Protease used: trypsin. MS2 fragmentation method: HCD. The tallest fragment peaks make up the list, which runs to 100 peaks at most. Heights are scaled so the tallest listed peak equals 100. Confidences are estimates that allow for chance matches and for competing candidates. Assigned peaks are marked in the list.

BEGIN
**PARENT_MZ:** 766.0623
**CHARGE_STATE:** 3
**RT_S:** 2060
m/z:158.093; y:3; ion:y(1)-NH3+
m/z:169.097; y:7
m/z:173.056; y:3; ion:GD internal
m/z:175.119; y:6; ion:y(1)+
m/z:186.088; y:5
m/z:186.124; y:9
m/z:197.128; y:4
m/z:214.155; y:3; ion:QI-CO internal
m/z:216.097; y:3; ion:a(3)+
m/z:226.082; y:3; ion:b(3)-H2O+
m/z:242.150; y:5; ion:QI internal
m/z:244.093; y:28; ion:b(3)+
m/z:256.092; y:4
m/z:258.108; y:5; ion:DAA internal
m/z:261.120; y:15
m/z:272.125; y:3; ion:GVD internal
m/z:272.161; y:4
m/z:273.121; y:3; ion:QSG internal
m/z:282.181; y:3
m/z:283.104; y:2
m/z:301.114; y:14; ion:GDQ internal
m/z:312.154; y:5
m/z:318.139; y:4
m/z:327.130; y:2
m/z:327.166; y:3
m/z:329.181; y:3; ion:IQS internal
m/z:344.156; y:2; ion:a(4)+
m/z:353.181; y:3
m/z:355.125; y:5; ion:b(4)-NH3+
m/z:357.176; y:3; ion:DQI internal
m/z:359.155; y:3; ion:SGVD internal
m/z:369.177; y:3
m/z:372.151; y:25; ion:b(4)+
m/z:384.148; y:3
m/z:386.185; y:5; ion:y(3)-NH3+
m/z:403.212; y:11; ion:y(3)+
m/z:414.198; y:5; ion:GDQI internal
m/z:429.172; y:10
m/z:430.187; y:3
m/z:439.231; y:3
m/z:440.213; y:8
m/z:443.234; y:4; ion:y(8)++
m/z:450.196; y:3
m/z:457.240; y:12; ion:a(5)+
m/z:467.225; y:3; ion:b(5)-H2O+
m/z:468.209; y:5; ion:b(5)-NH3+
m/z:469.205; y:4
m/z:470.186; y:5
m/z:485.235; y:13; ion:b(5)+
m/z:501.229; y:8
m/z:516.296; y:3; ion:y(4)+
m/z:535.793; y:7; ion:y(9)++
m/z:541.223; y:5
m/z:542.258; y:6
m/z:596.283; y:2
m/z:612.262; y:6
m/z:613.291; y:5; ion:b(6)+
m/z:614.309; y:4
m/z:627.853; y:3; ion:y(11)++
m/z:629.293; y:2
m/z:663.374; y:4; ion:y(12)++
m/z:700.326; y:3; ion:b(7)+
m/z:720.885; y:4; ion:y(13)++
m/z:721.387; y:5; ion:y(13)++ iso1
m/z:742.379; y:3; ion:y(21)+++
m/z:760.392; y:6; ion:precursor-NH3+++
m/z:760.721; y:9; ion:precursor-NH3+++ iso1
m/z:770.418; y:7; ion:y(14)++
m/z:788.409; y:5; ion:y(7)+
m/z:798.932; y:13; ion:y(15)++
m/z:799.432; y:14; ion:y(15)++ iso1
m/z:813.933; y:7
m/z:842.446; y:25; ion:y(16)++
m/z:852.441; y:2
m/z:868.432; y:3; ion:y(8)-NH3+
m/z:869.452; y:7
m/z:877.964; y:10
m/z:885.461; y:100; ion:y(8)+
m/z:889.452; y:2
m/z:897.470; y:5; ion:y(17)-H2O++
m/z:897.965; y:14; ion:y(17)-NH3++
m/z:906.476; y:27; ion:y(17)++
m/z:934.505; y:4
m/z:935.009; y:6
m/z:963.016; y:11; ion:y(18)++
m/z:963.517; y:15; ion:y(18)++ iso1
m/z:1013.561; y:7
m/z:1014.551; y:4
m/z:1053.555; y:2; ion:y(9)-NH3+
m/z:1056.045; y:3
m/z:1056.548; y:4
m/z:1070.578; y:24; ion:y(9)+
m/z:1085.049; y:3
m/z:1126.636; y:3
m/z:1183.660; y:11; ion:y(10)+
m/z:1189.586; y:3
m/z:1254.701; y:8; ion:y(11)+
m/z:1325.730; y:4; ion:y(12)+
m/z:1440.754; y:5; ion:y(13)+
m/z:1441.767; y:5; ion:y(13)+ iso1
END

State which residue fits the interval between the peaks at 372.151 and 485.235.
The difference is 113.084, which corresponds to leucine or isoleucine (L/I), residue mass 113.084.

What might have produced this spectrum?
AGDQIQSGVDAAIK[+57.0215]PGNTLPMR, probability 90%